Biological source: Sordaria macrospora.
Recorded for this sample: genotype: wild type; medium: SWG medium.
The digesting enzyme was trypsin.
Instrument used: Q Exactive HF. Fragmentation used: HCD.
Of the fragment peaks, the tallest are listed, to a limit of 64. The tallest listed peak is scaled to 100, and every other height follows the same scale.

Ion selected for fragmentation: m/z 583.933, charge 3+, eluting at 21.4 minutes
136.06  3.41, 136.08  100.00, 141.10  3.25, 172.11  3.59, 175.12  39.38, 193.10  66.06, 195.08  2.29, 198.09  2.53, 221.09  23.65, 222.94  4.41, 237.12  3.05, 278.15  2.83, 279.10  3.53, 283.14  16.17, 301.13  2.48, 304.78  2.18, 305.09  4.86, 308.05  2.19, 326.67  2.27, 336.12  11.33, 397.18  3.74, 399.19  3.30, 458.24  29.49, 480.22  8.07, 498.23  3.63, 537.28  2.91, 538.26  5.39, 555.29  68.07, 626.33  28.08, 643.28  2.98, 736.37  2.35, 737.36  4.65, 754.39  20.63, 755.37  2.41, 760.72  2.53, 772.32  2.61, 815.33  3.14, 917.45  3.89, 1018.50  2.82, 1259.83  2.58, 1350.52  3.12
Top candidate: GYDPGQNTYQAPPADR [confident, 99%]
Formula: C75H108N22O27
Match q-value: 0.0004
Source protein: Aconitate hydratase, mitochondrial (SMACR_03518, A0A8S9A201)
Organism: Sordaria macrospora
Fragment matches:
136.08	imm Y
175.12	y1
193.10	a2
221.09	b2
278.15	y5++
279.10	int(YD)
283.14	int(PGQ)
336.12	b3
397.18	int(PGQN)
458.24	y4
498.23	int(PGQNT)
537.28	y5-H2O
538.26	y5-NH3
555.29	y5
626.33	y6
736.37	y7-H2O
737.36	y7-NH3
754.39	y7
815.33	b8-H2O
917.45	y8
1018.50	y9